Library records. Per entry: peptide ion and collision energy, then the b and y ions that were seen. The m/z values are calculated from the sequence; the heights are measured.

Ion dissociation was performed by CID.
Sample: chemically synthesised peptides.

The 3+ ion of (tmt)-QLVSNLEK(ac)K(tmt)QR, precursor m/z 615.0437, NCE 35
```text
175.119 (3.0) "y1"
303.178 (5.0) "y2"
330.721 (18.0) "y3++"
358.229 (40.0) "b1"
415.774 (100.0) "y4++"
471.313 (40.0) "b2"
480.295 (8.0) "y5++"
536.837 (13.0) "y6++"
570.381 (39.0) "b3"
593.859 (18.0) "y7++"
637.375 (37.0) "y8++"
657.413 (20.0) "b4"
660.435 (8.0) "y3"
686.909 (28.0) "y9++"
743.451 (61.0) "y10++"
770.977 (32.0) "b9++"
771.456 (69.0) "b5"
830.541 (13.0) "y4"
835.006 (81.0) "b10++"
884.540 (15.0) "b6"
959.584 (8.0) "y5"
1013.583 (30.0) "b7"
1072.668 (4.0) "y6"
1183.688 (4.0) "b8"
1186.711 (2.0) "y7"
1273.743 (7.0) "y8"
1372.811 (2.0) "y9"
1485.895 (1.0) "y10"
```

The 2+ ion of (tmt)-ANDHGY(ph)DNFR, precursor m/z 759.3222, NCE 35
```text
301.207 (4.0) "b1"
322.187 (3.0) "y2"
415.250 (7.0) "b2"
436.230 (29.0) "y3"
484.197 (2.0) "b6++"
494.687 (1.0) "y7++"
530.277 (100.0) "b3"
541.711 (1.0) "b7++"
551.257 (2.0) "y4"
552.201 (1.0) "y8++"
598.732 (4.0) "b8++"
609.222 (2.0) "y9++"
667.336 (8.0) "b4"
672.266 (8.0) "b9++"
724.358 (4.0) "b5"
794.287 (1.0) "y5"
851.308 (8.0) "y6"
967.387 (3.0) "b6"
988.367 (90.0) "y7"
1082.414 (23.0) "b7"
1103.394 (3.0) "y8"
1196.457 (2.0) "b8"
1217.437 (3.0) "y9"
1343.526 (6.0) "b9"
```

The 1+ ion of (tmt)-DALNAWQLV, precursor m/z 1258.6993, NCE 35
```text
416.234 (4.0) "b2"
529.318 (10.0) "b3"
643.361 (26.0) "b4"
714.398 (46.0) "b5"
900.478 (48.0) "b6"
914.509 (1.0) "y8"
1028.536 (100.0) "b7"
1141.620 (96.0) "b8"
```

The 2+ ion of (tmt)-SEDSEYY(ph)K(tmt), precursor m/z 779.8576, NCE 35
```text
317.202 (4.0) "b1"
376.276 (14.0) "y1"
446.245 (10.0) "b2"
561.272 (100.0) "b3"
619.305 (9.0) "y2"
621.760 (1.0) "y7++"
648.304 (9.0) "b4"
782.369 (2.0) "y3"
940.410 (6.0) "b6"
998.443 (86.0) "y5"
1113.470 (13.0) "y6"
1183.439 (6.0) "b7"
1242.513 (2.0) "y7"
```